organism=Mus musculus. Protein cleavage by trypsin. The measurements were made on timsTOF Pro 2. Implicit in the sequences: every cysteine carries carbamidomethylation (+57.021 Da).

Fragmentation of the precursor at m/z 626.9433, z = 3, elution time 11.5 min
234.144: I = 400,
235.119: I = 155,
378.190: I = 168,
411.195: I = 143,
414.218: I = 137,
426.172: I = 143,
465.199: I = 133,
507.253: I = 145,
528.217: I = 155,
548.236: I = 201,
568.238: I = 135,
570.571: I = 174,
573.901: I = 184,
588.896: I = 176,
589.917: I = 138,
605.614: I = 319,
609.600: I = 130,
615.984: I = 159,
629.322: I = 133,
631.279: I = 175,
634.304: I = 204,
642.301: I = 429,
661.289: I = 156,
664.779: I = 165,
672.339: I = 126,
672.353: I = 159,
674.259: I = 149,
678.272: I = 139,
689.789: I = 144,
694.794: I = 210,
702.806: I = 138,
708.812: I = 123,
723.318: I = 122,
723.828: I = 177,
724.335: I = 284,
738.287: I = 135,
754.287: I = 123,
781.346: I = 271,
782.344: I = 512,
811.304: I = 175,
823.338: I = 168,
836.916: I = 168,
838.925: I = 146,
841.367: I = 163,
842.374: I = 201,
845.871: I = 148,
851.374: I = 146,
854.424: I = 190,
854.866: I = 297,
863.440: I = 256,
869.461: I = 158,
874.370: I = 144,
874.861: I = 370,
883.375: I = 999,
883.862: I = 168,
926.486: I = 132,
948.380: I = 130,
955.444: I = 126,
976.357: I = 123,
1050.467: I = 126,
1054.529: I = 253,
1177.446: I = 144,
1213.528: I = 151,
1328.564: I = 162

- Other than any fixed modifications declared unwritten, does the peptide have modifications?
  Yes. Reportable: oxidation on M3.

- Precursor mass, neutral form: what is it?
  In daltons, 1877.808, from (m/z − 1.00728) × 3.

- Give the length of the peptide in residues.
  Peptide length = 17 residues.

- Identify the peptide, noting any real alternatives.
  LGM[Oxidation]DYDGRPHSGLDDSK
Posterior probability: 0.99

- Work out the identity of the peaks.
  y2	234.144
precursor-64^3	605.614
y6	634.304
y12^2	642.301
y13^2	723.828
y13^2+i	724.335
y14^2	781.346
y8-17	841.367
y16-64^2	851.374
y15^2	854.866
y16-18^2	874.370
y16-17^2	874.861
y16^2	883.375
y9	955.444

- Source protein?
  3'-5' exoribonuclease 1 (Eri1, Q7TMF2), residues 280 to 296.

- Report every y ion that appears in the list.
  y2, y6, y9, y12, y13, y14, y15 and y16.

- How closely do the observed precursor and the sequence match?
  The error is -7.1 ppm relative to the theoretical m/z of 626.9477.